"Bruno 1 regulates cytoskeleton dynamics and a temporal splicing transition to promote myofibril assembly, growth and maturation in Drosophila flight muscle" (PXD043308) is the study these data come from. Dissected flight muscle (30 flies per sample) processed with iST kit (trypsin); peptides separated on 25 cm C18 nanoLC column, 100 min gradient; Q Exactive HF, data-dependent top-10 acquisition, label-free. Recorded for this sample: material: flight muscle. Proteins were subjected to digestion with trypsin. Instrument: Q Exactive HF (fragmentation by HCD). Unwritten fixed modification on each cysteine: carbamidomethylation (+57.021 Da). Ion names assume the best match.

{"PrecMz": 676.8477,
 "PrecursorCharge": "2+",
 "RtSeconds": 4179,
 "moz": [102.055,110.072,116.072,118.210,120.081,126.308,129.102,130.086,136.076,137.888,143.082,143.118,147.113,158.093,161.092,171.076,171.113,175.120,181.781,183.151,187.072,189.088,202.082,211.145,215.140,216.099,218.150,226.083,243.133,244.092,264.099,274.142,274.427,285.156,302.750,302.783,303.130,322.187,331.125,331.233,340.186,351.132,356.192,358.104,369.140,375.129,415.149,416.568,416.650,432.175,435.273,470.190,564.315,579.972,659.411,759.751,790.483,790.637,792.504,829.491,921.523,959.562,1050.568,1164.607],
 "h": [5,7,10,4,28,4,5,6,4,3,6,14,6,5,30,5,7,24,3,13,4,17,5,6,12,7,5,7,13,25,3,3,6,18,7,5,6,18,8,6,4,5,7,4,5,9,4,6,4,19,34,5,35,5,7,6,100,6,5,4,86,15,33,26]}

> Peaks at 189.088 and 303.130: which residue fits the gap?
The distance between the peaks is 114.042, which fits the residue mass of asparagine (N), 114.043.

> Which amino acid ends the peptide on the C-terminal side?
Arginine (R).

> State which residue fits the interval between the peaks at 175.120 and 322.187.
For a gap of 147.067, the match is phenylalanine (F), with residue mass 147.068.

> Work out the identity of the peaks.
- y1 +R, 175.120
- y2 +F, 322.187
- y3 +I, 435.273
- y4 +E, 564.315
- y6 +LL, 790.483
- y7 +M, 921.523
- y8 +E, 1050.568
- y9 +N, 1164.607
- b2 +TS, 189.088
- b3 +N, 303.130
- b4 +E, 432.175
- y1-NH3, 158.093
- b2-H2O, 171.076
- b4-NH3, 415.149
- a2, 161.092
- internal SN, 202.082
- internal LE-CO, 215.140
- internal NE-CO, 216.099
- internal NE-H2O, 226.083
- internal LE, 243.133
- internal NE, 244.092
- internal SNE, 331.125
- immonium E, 102.055
- immonium F, 120.081

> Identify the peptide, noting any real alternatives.
TSNEMLLEIFR, very high

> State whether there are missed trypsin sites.
No.